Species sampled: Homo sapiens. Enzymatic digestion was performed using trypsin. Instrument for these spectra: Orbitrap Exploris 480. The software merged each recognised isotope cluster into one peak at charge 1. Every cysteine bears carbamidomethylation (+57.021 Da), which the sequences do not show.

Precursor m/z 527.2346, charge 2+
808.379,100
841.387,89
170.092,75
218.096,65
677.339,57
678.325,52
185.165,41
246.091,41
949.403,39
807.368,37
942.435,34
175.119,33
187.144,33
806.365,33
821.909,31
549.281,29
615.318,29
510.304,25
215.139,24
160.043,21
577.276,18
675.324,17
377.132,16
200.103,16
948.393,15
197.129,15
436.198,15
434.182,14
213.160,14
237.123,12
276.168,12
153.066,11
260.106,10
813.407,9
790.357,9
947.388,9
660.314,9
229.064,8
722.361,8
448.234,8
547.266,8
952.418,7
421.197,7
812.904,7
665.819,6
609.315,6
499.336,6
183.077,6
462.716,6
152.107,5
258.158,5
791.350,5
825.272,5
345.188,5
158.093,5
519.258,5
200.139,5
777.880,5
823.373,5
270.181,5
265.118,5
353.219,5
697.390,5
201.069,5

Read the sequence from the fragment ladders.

Precursor m/z 527.2346 at 2+ works out to 1052.455 Da neutral mass.

In the y series, reading runs from the C-terminus and begins at water plus a proton (19.018):
y1 175.119: +156.101 = R
y2 276.168: +101.049 = T
y3 436.198: +160.030 = C(+57.02)
y4 549.281: +113.083 = L/I
y5 677.339: +128.058 = Q
y6 808.379: +131.040 = M
From the last y ion to the intact peptide (MH+): 245.08 = a gap (could be M + N, in either order)

For the b series, read from the N-terminus and start from a proton (1.007):
b2 246.091: +245.084 = a gap (could be M + N, in either order)
b3 377.132: +131.041 = M

From these steps alone: {245.084}MQLCTR. Mass does not tell L from I, so L stands for either.

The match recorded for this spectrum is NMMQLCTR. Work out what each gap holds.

- NM: calculated 245.083, observed 245.084
The whole peptide comes to 1052.457 Da, against 1052.455 measured.

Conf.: near certain, 99%
Peak annotations: 158.09 -> y1-NH3, 175.12 -> y1, 218.10 -> a2, 229.06 -> b2-NH3, 246.09 -> b2, 258.16 -> y2-H2O, 276.17 -> y2, 377.13 -> b3, 436.20 -> y3, 549.28 -> y4, 660.31 -> y5-NH3, 677.34 -> y5, 791.35 -> y6-NH3, 808.38 -> y6